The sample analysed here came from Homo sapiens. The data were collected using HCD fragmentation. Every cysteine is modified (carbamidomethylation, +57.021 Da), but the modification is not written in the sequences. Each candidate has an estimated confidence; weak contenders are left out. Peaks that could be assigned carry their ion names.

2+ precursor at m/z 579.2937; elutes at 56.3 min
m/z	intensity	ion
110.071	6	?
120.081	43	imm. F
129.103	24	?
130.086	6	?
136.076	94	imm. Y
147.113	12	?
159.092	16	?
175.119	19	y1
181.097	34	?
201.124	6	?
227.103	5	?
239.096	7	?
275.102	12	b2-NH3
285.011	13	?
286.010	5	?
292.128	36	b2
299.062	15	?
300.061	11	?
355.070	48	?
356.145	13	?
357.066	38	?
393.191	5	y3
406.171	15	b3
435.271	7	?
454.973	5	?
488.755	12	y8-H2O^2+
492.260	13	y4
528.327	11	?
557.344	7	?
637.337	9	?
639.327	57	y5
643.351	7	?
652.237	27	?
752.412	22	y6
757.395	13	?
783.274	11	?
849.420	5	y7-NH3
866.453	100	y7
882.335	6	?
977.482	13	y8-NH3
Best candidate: YQNIFVSMR - confident
Calculated mass: 1156.5699 Da
Backbone bonds with an ion: 6 of 8
From protein: Guanine nucleotide-binding protein subunit alpha-15 (GNA15, P30679)
Organism: Homo sapiens
Stretches of unproven order: Y1-Q2, S7-M8